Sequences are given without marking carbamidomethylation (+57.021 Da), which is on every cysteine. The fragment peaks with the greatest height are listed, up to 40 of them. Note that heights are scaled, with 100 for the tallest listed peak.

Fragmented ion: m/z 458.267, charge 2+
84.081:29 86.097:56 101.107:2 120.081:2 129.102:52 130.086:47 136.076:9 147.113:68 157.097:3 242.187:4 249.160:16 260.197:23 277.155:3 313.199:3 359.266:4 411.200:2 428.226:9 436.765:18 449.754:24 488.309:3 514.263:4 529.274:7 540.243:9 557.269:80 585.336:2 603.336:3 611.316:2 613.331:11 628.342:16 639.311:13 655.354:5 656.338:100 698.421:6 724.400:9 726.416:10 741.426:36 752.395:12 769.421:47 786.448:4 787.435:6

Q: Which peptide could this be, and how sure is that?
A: GRVN(deam)IDLK
Confidence: almost certain, 98%

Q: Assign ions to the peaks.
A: 84.081 (immonium K-NH3) | 86.097 (immonium L/I) | 101.107 (immonium K) | 129.102 (y1-H2O) | 130.086 (y1-NH3) | 147.113 (y1) | 242.187 (y2-H2O) | 260.197 (y2) | 313.199 (b3) | 411.200 (b4-NH3) | 428.226 (b4) | 449.754 (p-NH3++) | 488.309 (y4) | 603.336 (y5) | 628.342 (a6) | 639.311 (b6-NH3) | 656.338 (b6) | 741.426 (a7) | 752.395 (b7-NH3) | 769.421 (b7)

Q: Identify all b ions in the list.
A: b3, b4, b6 and b7.

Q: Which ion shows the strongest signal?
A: The ion observed at m/z 656.338 is b6. It represents the first 6 residues (GRVNID), charge 1+.

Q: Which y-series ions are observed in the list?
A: y1, y2, y4 and y5.